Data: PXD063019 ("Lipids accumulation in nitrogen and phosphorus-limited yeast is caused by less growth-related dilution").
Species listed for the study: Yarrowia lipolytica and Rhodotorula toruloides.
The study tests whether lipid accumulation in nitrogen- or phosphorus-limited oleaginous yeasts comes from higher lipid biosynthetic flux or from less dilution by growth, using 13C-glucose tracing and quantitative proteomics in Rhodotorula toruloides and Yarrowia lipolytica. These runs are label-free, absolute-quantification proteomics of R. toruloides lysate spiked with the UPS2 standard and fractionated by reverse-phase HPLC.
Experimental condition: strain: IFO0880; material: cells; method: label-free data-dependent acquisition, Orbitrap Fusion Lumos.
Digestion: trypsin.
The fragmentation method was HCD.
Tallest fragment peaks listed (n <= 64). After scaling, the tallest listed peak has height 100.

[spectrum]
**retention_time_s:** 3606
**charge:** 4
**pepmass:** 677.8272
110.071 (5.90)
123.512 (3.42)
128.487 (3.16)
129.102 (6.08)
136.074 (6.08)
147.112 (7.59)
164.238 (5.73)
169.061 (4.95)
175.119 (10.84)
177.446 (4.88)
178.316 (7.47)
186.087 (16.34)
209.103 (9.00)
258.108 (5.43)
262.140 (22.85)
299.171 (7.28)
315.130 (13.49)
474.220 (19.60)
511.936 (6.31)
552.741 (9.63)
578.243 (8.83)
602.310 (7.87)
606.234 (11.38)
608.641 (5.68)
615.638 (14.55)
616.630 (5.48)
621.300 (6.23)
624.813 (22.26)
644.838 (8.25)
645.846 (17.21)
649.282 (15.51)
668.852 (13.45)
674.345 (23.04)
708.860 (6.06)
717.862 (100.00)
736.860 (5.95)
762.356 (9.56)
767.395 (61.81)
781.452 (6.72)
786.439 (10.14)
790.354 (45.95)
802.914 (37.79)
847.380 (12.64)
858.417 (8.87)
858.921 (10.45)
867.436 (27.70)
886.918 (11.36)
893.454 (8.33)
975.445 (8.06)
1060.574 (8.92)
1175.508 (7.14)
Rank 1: GFC(+47.98)HLAIGQEAVSVGMHHAIKPDDK
Estimated confidence: 0.85
Theoretical neutral mass: 2707.2847 Da; Error: -1.8 ppm; Intensity explained: 77%; Bond coverage: 14 of 24; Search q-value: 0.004; Observed mass: 2707.280 Da; Order not shown by the fragments: G1-L5, A6-I7, G15-H18, A19-I20, P22-D23
Annotated peaks: 110.071 [H immonium]; 129.102 [y1-H2O]; 147.112 [y1]; 186.087 [int GQ]; 209.103 [int HA]; 258.108 [int QE]; 262.140 [y2]; 299.171 [int IGQ]; 315.130 [int GQE]; 474.220 [y4]; 511.936 [y14+++]; 552.741 [b10++]; 578.243 [a5]; 602.310 [y5]; 606.234 [b5]; 621.300 [y17+++]; 624.813 [y11++]; 674.345 [y12++]; 708.860 [y13-H2O++]; 717.862 [y13++]; 762.356 [a7]; 767.395 [y14++]; 786.439 [y7]; 790.354 [b7]; 802.914 [y15++]; 847.380 [b8]; 858.417 [y16-H2O++]; 858.921 [y16-NH3++]; 867.436 [y16++]; 975.445 [b9]; 1175.508 [b11]